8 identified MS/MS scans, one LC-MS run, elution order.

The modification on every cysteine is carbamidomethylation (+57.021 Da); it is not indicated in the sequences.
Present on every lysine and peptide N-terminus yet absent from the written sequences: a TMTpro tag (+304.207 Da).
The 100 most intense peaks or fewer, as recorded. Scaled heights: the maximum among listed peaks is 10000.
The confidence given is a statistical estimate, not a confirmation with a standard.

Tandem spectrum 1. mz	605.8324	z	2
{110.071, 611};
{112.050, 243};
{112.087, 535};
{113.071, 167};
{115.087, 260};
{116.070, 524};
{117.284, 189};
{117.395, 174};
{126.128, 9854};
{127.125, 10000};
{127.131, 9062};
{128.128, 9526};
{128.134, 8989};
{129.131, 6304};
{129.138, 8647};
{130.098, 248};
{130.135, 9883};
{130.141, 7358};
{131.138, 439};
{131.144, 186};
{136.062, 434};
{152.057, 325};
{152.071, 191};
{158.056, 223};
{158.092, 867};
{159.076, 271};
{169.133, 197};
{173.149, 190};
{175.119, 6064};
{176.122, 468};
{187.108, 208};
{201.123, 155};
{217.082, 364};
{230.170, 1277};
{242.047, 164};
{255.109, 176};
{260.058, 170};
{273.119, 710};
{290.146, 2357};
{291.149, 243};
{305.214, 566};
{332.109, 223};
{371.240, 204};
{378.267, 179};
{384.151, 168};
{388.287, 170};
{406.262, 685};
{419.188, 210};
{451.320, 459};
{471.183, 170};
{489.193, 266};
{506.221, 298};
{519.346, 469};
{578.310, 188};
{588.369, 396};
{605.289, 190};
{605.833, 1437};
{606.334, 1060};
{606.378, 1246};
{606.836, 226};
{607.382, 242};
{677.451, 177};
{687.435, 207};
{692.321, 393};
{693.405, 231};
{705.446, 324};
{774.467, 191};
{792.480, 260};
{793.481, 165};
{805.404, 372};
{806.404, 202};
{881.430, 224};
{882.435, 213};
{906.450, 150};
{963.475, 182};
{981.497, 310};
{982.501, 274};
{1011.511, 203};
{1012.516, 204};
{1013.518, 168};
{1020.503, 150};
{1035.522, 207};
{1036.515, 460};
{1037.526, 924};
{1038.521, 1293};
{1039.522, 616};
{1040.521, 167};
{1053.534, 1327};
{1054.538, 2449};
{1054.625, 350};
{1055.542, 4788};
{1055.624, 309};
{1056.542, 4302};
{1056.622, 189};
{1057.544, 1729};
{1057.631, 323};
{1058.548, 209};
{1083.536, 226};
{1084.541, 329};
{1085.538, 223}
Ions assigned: 112.087 = imm(R-NH3); 126.128 = reporter ion; 127.125 = reporter ion; 127.131 = reporter ion; 128.128 = reporter ion; 128.134 = reporter ion; 129.131 = reporter ion; 129.138 = reporter ion; 130.135 = reporter ion; 130.141 = reporter ion; 131.138 = reporter ion; 131.144 = reporter ion; 158.092 = y1-NH3; 175.119 = y1; 176.122 = y1 isotope; 273.119 = y2-NH3; 290.146 = y2; 291.149 = y2 isotope; 305.214 = cleaved tag; 332.109 = internal-SED; 378.267 = a1; 406.262 = b1; 419.188 = y3; 489.193 = y4-NH3; 506.221 = y4; 519.346 = b2; 588.369 = b3-H2O; 605.833 = parent++; 606.334 = parent++ isotope; 606.836 = parent++ 2nd isotope; 677.451 = a4; 687.435 = b4-H2O; 692.321 = y6; 705.446 = b4; 774.467 = b5-H2O; 792.480 = b5; 793.481 = b5 isotope; 805.404 = y7; 806.404 = y7 isotope
Interpretation: TLSVSEDR
Assignment confidence: very high
Could also be: n/a
Theoretical neutral mass: 1209.6526 Da | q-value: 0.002 | Neutral mass: 1209.650 Da

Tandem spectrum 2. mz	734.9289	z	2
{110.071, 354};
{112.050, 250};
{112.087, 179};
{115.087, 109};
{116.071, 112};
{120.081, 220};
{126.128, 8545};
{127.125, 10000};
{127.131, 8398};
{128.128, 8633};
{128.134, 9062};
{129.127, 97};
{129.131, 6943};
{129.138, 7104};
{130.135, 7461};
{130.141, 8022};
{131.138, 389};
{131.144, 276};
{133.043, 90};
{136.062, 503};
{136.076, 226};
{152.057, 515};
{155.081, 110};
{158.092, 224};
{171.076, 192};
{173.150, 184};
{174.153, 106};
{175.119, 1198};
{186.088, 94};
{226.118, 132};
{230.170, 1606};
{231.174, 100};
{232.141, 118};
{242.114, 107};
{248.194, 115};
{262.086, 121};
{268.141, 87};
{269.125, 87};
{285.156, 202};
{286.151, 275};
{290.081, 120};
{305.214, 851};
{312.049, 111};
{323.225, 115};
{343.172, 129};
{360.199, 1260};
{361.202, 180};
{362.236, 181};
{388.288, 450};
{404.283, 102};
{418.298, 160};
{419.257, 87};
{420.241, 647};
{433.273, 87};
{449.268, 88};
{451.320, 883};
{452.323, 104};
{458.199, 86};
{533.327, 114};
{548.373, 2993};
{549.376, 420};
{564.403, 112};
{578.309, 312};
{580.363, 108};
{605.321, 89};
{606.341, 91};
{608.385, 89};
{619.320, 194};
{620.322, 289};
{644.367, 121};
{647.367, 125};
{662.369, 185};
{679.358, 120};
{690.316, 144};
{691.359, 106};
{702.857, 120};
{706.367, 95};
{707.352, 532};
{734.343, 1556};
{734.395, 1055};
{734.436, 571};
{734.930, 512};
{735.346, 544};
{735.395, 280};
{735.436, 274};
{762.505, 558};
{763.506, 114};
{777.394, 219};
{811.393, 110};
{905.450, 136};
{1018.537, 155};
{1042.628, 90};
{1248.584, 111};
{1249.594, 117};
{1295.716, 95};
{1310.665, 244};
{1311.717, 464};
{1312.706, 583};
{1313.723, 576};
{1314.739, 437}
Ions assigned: 126.128 = reporter ion; 127.125 = reporter ion; 127.131 = reporter ion; 128.128 = reporter ion; 128.134 = reporter ion; 129.127 = reporter ion; 129.131 = reporter ion; 129.138 = reporter ion; 130.135 = reporter ion; 130.141 = reporter ion; 131.138 = reporter ion; 131.144 = reporter ion; 305.214 = cleaved tag; 362.236 = b1; 449.268 = b2; 451.320 = y1; 452.323 = y1 isotope; 564.403 = y2; 578.309 = b3; 679.358 = a4; 707.352 = b4; 734.930 = parent++; 735.436 = parent++ isotope; 762.505 = y4; 763.506 = y4 isotope; 905.450 = b6; 1018.537 = b7
Interpretation: GSEEPTLK
Assignment confidence: high
Could also be: n/a
Theoretical neutral mass: 1467.8430 Da | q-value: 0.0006 | Neutral mass: 1467.843 Da

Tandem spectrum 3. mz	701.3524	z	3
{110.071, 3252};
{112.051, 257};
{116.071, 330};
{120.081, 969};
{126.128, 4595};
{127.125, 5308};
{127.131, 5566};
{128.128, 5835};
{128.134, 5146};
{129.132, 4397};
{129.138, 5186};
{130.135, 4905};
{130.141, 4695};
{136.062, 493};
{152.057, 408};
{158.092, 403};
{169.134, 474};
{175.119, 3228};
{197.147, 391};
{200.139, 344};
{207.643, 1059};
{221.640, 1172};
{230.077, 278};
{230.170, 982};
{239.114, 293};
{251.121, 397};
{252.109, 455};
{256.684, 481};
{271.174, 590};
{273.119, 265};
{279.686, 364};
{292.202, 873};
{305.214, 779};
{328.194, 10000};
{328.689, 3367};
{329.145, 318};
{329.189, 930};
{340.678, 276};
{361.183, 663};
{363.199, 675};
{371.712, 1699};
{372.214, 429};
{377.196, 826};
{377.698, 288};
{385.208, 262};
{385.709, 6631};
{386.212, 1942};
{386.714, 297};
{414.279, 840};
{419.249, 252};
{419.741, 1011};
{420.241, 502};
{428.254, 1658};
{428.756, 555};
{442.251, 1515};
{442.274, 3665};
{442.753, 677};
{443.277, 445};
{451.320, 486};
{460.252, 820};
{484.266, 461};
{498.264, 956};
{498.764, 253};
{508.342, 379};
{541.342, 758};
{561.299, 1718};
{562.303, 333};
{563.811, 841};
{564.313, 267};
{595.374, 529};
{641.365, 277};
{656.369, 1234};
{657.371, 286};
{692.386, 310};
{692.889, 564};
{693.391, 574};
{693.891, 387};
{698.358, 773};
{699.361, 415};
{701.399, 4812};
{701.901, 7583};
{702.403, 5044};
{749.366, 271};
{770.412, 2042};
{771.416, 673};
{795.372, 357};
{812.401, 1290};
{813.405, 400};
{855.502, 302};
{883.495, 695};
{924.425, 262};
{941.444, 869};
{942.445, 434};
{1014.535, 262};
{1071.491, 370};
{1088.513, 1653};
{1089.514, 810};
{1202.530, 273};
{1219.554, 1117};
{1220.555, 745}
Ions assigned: 110.071 = imm(H); 120.081 = imm(F); 126.128 = reporter ion; 127.125 = reporter ion; 127.131 = reporter ion; 128.128 = reporter ion; 128.134 = reporter ion; 129.132 = reporter ion; 129.138 = reporter ion; 130.135 = reporter ion; 130.141 = reporter ion; 158.092 = y1-NH3; 175.119 = y1; 221.640 = b1++; 230.077 = internal-DN; 239.114 = internal-HT; 252.109 = internal-NH; 271.174 = b2++; 273.119 = y2-NH3; 305.214 = cleaved tag; 328.689 = b3++; 329.145 = internal-VDN; 329.189 = b3++ isotope; 340.678 = y6-H2O++; 361.183 = y3; 377.196 = b4-NH3++; 377.698 = b4-NH3++ isotope; 385.709 = b4++; 386.212 = b4++ isotope; 386.714 = b4++ 2nd isotope; 414.279 = a1; 442.251 = b5++; 442.274 = b1; 442.753 = b5++ isotope; 443.277 = b1 isotope; 460.252 = y4; 541.342 = b2; 561.299 = y5; 562.303 = y5 isotope; 656.369 = b3; 657.371 = b3 isotope; 698.358 = y6; 699.361 = y6 isotope; 770.412 = b4; 771.416 = b4 isotope; 795.372 = y7-NH3; 812.401 = y7; 813.405 = y7 isotope; 855.502 = a5; 883.495 = b5; 924.425 = y8-NH3; 941.444 = y8; 942.445 = y8 isotope; 1014.535 = b6; 1071.491 = y9-NH3; 1088.513 = y9; 1089.514 = y9 isotope; 1202.530 = y10-NH3; 1219.554 = y10; 1220.555 = y10 isotope
Interpretation: HVDNIMFENHTVADR
Assignment confidence: very high
Could also be: n/a
Theoretical neutral mass: 2101.0336 Da | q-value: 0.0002 | Neutral mass: 2101.035 Da

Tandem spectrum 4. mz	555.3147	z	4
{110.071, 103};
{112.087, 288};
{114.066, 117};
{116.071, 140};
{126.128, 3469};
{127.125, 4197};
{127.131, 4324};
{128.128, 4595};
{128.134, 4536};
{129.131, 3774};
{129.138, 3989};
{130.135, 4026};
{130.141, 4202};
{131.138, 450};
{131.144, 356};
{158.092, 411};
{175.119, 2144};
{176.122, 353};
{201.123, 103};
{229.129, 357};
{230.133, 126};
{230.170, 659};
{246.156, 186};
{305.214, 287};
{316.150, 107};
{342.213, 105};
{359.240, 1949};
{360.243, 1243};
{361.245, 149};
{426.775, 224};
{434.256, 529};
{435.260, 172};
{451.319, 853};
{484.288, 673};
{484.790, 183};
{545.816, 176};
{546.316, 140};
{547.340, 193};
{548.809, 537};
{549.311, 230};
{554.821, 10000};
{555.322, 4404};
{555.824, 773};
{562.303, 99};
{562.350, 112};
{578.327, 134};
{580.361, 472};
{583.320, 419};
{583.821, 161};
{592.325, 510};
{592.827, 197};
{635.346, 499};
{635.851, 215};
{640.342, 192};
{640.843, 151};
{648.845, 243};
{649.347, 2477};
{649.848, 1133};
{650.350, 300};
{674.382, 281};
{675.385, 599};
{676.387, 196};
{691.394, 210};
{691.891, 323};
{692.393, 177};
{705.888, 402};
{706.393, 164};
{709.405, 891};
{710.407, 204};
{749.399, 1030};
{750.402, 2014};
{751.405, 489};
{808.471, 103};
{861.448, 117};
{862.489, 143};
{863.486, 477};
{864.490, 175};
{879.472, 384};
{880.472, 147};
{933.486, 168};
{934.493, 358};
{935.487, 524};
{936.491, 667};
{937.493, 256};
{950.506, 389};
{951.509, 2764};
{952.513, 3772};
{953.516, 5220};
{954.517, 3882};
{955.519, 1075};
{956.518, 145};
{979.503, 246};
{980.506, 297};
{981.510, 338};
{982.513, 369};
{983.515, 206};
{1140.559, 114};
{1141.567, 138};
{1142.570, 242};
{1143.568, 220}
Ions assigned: 126.128 = reporter ion; 127.125 = reporter ion; 127.131 = reporter ion; 128.128 = reporter ion; 128.134 = reporter ion; 129.131 = reporter ion; 129.138 = reporter ion; 130.135 = reporter ion; 130.141 = reporter ion; 131.138 = reporter ion; 131.144 = reporter ion; 305.214 = cleaved tag; 426.775 = b2++; 451.319 = y1; 484.288 = b3++; 484.790 = b3++ isotope; 548.809 = b4++; 549.311 = b4++ isotope; 562.350 = y2-H2O; 580.361 = y2; 583.320 = b5-H2O++; 583.821 = b5-H2O++ isotope; 592.325 = b5++; 592.827 = b5++ isotope; 640.342 = b6-H2O++; 640.843 = b6-H2O++ isotope; 649.347 = b6++; 649.848 = b6++ isotope; 650.350 = b6++ 2nd isotope; 691.394 = y3-H2O; 692.393 = y3-H2O isotope; 705.888 = b7++; 706.393 = b7++ isotope; 709.405 = y3; 710.407 = y3 isotope; 808.471 = y4
Interpretation: KDDESNLVEEK
Assignment confidence: very high
Could also be: n/a
Theoretical neutral mass: 2217.2310 Da | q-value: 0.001 | Neutral mass: 2217.230 Da

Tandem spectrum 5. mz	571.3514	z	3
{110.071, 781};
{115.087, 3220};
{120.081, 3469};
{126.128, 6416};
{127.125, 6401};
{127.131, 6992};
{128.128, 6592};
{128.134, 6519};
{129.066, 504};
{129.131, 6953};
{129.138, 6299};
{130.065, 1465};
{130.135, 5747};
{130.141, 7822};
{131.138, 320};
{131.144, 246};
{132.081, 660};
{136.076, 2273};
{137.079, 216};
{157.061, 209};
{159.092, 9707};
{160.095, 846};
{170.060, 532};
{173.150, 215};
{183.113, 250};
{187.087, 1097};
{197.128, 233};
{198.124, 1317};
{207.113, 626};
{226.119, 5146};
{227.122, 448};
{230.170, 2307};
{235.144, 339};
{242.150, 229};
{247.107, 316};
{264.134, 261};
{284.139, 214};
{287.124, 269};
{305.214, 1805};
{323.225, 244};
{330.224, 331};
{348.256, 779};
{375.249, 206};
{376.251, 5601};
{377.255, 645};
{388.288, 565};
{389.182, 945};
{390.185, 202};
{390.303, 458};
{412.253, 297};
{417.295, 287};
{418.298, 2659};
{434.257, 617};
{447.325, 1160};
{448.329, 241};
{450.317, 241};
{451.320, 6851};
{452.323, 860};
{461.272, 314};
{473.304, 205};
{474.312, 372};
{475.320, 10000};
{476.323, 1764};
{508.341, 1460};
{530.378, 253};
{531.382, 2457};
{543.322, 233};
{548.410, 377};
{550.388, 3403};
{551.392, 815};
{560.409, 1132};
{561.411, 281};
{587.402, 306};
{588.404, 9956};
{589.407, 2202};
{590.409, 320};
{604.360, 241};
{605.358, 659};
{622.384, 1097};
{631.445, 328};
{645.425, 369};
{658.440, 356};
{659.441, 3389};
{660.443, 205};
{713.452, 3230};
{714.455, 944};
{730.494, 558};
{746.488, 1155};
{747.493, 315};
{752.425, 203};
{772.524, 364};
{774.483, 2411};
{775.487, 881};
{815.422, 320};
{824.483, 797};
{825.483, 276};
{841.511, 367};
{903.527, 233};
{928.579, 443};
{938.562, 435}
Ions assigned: 126.128 = reporter ion; 127.125 = reporter ion; 127.131 = reporter ion; 128.128 = reporter ion; 128.134 = reporter ion; 129.131 = reporter ion; 129.138 = reporter ion; 130.135 = reporter ion; 130.141 = reporter ion; 131.138 = reporter ion; 131.144 = reporter ion; 136.076 = imm(Y); 137.079 = imm(Y) isotope; 159.092 = imm(W); 160.095 = imm(W) isotope; 198.124 = internal-PQ-CO; 226.119 = internal-PQ; 227.122 = internal-PQ isotope; 284.139 = internal-WP; 305.214 = cleaved tag; 348.256 = a1; 376.251 = b1; 377.255 = b1 isotope; 389.182 = internal-PQY; 390.185 = internal-PQY isotope; 447.325 = a2; 448.329 = a2 isotope; 451.320 = y1; 452.323 = y1 isotope; 461.272 = y5-NH3++; 475.320 = b2; 476.323 = b2 isotope; 550.388 = y2; 551.392 = y2 isotope; 560.409 = a3; 561.411 = a3 isotope; 588.404 = b3; 589.407 = b3 isotope; 590.409 = b3 2nd isotope; 713.452 = y3; 714.455 = y3 isotope; 746.488 = a4; 747.493 = a4 isotope; 774.483 = b4; 775.487 = b4 isotope; 824.483 = y4-NH3; 825.483 = y4-NH3 isotope; 841.511 = y4; 938.562 = y5
Interpretation: AVIWPQYVK
Assignment confidence: very high
Could also be: n/a
Theoretical neutral mass: 1711.0318 Da | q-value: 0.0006 | Neutral mass: 1711.032 Da

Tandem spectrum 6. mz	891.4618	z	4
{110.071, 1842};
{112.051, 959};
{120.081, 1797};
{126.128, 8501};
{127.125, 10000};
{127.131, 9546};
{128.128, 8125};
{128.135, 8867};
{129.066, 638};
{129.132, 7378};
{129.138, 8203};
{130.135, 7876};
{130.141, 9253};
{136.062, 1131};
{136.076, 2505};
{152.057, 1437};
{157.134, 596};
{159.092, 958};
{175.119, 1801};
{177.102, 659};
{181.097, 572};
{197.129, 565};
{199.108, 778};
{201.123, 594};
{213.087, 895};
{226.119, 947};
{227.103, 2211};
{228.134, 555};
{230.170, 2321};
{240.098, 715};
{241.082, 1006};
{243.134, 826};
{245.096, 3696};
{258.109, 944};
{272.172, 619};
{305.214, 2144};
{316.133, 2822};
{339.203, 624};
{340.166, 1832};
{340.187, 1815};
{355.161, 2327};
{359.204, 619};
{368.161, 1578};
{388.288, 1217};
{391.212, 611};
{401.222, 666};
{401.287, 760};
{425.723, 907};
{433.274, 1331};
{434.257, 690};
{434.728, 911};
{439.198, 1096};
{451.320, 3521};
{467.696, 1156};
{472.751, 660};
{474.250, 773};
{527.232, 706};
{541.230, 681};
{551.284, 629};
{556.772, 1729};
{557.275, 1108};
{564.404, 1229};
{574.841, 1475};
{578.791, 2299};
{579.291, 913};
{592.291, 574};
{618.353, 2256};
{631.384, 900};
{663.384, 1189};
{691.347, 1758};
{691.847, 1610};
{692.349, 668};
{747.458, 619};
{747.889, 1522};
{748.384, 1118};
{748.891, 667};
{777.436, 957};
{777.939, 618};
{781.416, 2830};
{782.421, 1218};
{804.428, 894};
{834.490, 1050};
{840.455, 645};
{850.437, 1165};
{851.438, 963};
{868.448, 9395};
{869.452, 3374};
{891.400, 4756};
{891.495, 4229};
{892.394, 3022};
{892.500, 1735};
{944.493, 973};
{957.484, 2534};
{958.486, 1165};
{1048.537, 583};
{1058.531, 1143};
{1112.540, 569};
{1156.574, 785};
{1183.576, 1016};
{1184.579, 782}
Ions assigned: 110.071 = imm(H); 126.128 = reporter ion; 127.125 = reporter ion; 127.131 = reporter ion; 128.128 = reporter ion; 128.135 = reporter ion; 129.132 = reporter ion; 129.138 = reporter ion; 130.135 = reporter ion; 130.141 = reporter ion; 175.119 = y1; 272.172 = y2; 305.214 = cleaved tag; 359.204 = y3; 472.751 = b5++; 578.791 = b7++; 579.291 = b7++ isotope; 691.347 = b9++; 691.847 = b9++ isotope; 692.349 = b9++ 2nd isotope; 747.889 = b10++; 748.384 = b10++ isotope; 748.891 = b10++ 2nd isotope; 804.428 = b11++; 944.493 = b5; 957.484 = y8; 958.486 = y8 isotope; 1058.531 = y9; 1156.574 = b7
Interpretation: M[Oxidation]QHLNPDPQLIPEQITTDITPECLVSPR
Assignment confidence: high
Could also be: n/a
Theoretical neutral mass: 3561.8132 Da | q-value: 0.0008 | Neutral mass: 3561.818 Da

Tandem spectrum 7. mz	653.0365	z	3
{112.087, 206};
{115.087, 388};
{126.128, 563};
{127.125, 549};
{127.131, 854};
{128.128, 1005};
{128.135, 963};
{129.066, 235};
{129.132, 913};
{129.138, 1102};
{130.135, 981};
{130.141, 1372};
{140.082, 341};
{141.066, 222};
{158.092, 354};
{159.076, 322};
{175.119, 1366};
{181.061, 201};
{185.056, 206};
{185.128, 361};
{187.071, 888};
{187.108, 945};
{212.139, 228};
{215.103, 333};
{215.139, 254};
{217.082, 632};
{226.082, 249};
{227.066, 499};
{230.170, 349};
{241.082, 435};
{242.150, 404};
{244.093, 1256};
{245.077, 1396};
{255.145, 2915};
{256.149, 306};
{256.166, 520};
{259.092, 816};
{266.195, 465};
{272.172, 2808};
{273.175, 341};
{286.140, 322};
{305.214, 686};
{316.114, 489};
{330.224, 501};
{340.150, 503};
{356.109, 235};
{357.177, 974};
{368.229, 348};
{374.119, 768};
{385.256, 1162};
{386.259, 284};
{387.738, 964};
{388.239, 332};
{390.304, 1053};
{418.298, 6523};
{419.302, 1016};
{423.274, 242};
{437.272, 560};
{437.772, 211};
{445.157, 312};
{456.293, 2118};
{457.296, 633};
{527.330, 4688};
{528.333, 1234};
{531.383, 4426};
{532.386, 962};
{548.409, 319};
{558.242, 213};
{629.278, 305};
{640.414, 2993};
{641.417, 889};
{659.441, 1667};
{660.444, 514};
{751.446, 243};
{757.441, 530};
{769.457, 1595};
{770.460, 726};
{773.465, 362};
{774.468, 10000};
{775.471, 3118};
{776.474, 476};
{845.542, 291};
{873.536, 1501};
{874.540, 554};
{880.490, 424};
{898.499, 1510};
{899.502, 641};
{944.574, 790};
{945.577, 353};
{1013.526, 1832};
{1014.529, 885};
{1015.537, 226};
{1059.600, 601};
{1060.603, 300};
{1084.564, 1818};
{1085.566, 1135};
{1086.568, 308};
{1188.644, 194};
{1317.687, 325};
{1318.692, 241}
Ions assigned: 112.087 = imm(R-NH3); 126.128 = reporter ion; 127.125 = reporter ion; 127.131 = reporter ion; 128.128 = reporter ion; 128.135 = reporter ion; 129.132 = reporter ion; 129.138 = reporter ion; 130.135 = reporter ion; 130.141 = reporter ion; 158.092 = y1-NH3; 159.076 = internal-AD-CO; 175.119 = y1; 185.128 = internal-IA; 187.071 = internal-AD; 187.108 = internal-DV-CO; 215.103 = internal-DV; 217.082 = internal-DE-CO; 227.066 = internal-DE-H2O; 241.082 = internal-EE-H2O; 242.150 = internal-LQ; 244.093 = internal-QD; 245.077 = internal-DE; 255.145 = y2-NH3; 256.149 = y2-NH3 isotope; 256.166 = internal-IAA; 259.092 = internal-EE; 272.172 = y2; 273.175 = y2 isotope; 286.140 = internal-DVA; 305.214 = cleaved tag; 316.114 = internal-ADE; 356.109 = internal-DEE-H2O; 357.177 = internal-LQD; 368.229 = y3-NH3; 374.119 = internal-DEE; 385.256 = y3; 386.259 = y3 isotope; 390.304 = a1; 418.298 = b1; 419.302 = b1 isotope; 445.157 = internal-ADEE; 456.293 = y4; 457.296 = y4 isotope; 527.330 = y5; 528.333 = y5 isotope; 531.383 = b2; 532.386 = b2 isotope; 640.414 = y6; 641.417 = y6 isotope; 659.441 = b3; 660.444 = b3 isotope; 751.446 = y7-H2O; 757.441 = b4-NH3; 769.457 = y7; 770.460 = y7 isotope; 774.468 = b4; 775.471 = b4 isotope; 776.474 = b4 2nd isotope; 845.542 = a5; 873.536 = b5; 874.540 = b5 isotope; 880.490 = y8-H2O; 898.499 = y8; 899.502 = y8 isotope; 944.574 = b6; 945.577 = b6 isotope; 1013.526 = y9; 1014.529 = y9 isotope; 1015.537 = y9 2nd isotope; 1059.600 = b7; 1060.603 = b7 isotope; 1084.564 = y10; 1085.566 = y10 isotope; 1086.568 = y10 2nd isotope; 1188.644 = b8; 1317.687 = b9; 1318.692 = b9 isotope
Interpretation: ILQDVADEEIAALPR
Assignment confidence: very high
Could also be: n/a
Theoretical neutral mass: 1956.0852 Da | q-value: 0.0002 | Neutral mass: 1956.088 Da

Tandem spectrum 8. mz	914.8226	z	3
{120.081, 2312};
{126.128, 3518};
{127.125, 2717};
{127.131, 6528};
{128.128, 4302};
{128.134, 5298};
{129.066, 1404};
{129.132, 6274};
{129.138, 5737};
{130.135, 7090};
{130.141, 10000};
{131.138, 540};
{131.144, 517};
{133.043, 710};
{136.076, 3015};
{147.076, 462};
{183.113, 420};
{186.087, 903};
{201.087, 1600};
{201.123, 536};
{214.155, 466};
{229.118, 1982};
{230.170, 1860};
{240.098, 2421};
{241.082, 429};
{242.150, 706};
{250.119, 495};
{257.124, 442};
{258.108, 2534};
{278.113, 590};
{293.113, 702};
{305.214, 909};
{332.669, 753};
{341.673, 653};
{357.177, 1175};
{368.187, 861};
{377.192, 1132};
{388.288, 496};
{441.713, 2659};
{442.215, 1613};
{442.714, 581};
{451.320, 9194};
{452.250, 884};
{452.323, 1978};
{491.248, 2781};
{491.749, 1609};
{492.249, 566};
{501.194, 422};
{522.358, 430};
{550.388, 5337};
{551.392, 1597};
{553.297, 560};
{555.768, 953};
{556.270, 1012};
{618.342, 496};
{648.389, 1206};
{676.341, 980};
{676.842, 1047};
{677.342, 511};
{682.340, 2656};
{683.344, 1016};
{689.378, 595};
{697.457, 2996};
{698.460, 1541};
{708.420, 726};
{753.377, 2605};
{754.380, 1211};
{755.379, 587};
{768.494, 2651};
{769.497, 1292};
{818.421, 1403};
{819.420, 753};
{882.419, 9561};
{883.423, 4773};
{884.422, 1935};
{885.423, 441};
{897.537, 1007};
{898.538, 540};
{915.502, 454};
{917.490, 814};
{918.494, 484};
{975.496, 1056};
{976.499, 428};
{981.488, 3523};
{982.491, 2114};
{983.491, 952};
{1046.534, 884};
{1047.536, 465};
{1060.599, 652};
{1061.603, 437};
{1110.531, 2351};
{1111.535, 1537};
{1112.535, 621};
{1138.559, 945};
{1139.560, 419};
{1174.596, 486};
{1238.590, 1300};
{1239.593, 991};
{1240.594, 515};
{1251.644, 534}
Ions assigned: 126.128 = reporter ion; 127.125 = reporter ion; 127.131 = reporter ion; 128.128 = reporter ion; 128.134 = reporter ion; 129.132 = reporter ion; 129.138 = reporter ion; 130.135 = reporter ion; 130.141 = reporter ion; 131.138 = reporter ion; 131.144 = reporter ion; 136.076 = imm(Y); 305.214 = cleaved tag; 451.320 = y1; 452.323 = y1 isotope; 522.358 = y2; 648.389 = b3; 708.420 = y4; 975.496 = b6; 976.499 = b6 isotope; 1138.559 = b7; 1139.560 = b7 isotope; 1251.644 = b8
Interpretation: TELPDDYIQEVIWQGEAK
Assignment confidence: high
Could also be: n/a
Theoretical neutral mass: 2741.4409 Da | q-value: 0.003 | Neutral mass: 2741.446 Da
Looks chimeric with: M[Oxidation]TEAEVEQLLAGQEDANGCINYEAFVK (4+), giving 550.388 = y2; 553.297 = b2; 682.340 = b3; 697.457 = y3; 753.377 = b4; 768.494 = y4; 882.419 = b5; 897.537 = y5; 981.488 = b6; 1060.599 = y6; 1110.531 = b7; 1238.590 = b8

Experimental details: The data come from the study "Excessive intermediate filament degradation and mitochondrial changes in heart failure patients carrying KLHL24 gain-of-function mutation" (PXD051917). Source species: Homo sapiens. Cleaved with trypsin. MS/MS on Orbitrap Exploris 480, fragmentation by HCD.